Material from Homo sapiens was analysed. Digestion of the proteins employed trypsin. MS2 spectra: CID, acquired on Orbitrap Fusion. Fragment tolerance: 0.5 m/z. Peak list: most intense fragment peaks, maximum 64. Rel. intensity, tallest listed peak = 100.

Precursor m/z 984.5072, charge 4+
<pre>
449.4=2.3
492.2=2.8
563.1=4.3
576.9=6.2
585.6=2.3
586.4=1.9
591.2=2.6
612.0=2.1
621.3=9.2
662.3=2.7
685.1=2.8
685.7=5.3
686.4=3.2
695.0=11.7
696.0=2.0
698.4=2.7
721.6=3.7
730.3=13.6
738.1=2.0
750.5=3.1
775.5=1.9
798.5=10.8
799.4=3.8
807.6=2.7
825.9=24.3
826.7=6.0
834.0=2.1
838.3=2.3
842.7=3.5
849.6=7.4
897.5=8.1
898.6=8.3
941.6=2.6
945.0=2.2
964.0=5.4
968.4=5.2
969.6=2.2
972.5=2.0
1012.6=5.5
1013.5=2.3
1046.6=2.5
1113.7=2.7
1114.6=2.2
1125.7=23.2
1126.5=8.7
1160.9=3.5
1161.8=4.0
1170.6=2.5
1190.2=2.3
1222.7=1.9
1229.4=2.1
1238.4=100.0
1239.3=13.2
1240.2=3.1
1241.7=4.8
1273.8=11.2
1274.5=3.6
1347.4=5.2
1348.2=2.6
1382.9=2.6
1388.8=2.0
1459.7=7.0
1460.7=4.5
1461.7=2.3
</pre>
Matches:
1) [TMT6plex]-QVEVIVDTGAM[Oxidation]APGAPQVQAEEAELTVEAGHTATLR at M+1 (long shot, 25%)
2) [TMT6plex]-QVEVIVDTGAM[Oxidation]APGAPQVQ[Deamidated]AEEAELTVEAGHTATLR (long shot, 10%)
3) other (likely, 65%)
Observed mass: 3934.000 Da (M+1 peak)
Fragment annotation for the leading candidate: 698.4 -> y6, 1125.7 -> y21++, 1238.4 -> y24++, 825.9 -> y24+++, 1273.8 -> y25++, 1347.4 -> y26++, 898.6 -> y26+++, 798.5 -> b5, 897.5 -> b6, 1012.6 -> b7, 1113.7 -> b8, 1170.6 -> b9, 1241.7 -> b10, 621.3 -> b10++, 1388.8 -> b11, 695.0 -> b11++, 1459.7 -> b12, 730.3 -> b12++, 1013.5 -> b7 isotope, 1114.6 -> b8 isotope, 1460.7 -> b12 isotope